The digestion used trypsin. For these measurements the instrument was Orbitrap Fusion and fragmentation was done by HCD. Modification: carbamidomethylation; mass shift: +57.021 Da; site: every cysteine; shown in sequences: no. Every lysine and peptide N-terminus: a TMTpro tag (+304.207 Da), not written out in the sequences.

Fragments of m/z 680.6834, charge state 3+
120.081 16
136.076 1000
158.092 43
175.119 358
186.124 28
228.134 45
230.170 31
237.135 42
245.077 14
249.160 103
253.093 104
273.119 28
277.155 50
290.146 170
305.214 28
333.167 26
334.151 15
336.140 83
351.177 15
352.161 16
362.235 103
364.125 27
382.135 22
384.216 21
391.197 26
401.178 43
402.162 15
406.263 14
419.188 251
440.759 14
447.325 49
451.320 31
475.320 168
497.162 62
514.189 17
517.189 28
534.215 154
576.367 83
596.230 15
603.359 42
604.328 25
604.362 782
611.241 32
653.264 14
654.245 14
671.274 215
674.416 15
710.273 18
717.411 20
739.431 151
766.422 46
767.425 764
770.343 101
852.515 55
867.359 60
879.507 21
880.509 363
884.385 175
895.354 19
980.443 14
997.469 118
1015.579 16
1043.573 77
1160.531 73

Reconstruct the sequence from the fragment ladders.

The neutral mass of the precursor (m/z 680.6834, 3+) is 2039.028 Da.

y series read C-terminus first; origin at water plus a proton (19.018):
y1 175.119: +156.101 = R
y2 290.146: +115.027 = D
y3 419.188: +129.042 = E
y4 534.215: +115.027 = D
y5 671.274: +137.059 = H
y6 770.343: +99.069 = V
y7 884.385: +114.042 = N
y8 997.469: +113.084 = L/I
y9 1160.531: +163.062 = Y
From the last y ion up to MH+: 879.50 = residues not identified by this step

b series | from N-terminus | start H+ (1.007):
b1 362.235: +361.228 = G with the terminal +304.21
b2 475.320: +113.085 = L/I
b3 604.362: +129.042 = E
b4 767.425: +163.063 = Y
b5 880.509: +113.084 = L/I
b6 1043.573: +163.064 = Y

GLEYLYLNVHDEDR matches; calculated mass 2039.028 Da. Caveat: nothing in these steps tells L from I.

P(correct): 0.99
Fragment annotation: 175.119: y1+; 290.146: y2+; 419.188: y3+; 534.215: y4+; 671.274: y5+; 336.140: y5++; 770.343: y6+; 884.385: y7+; 997.469: y8+; 1160.531: y9+; 362.235: b1+; 475.320: b2+; 604.362: b3+; 767.425: b4+; 880.509: b5+; 1043.573: b6+; 158.092: y1-NH3+; 273.119: y2-NH3+; 401.178: y3-H2O+; 402.162: y3-NH3+; 517.189: y4-NH3+; 653.264: y5-H2O+; 654.245: y5-NH3+; 867.359: y7-NH3+; 980.443: y8-NH3+; 447.325: a2+; 576.367: a3+; 739.431: a4+; 852.515: a5+; 1015.579: a6+; 228.134: int(LN); 237.135: int(VH); 245.077: int(DE); 249.160: int(YL-CO); 253.093: int(HD); 277.155: int(YL); 351.177: int(NVH); 352.161: int(VHD); 364.125: int(HDE-H2O); 382.135: int(HDE); 391.197: int(YLN); 497.162: int(HDED); 136.076: immonium Y; 305.214: cleaved tag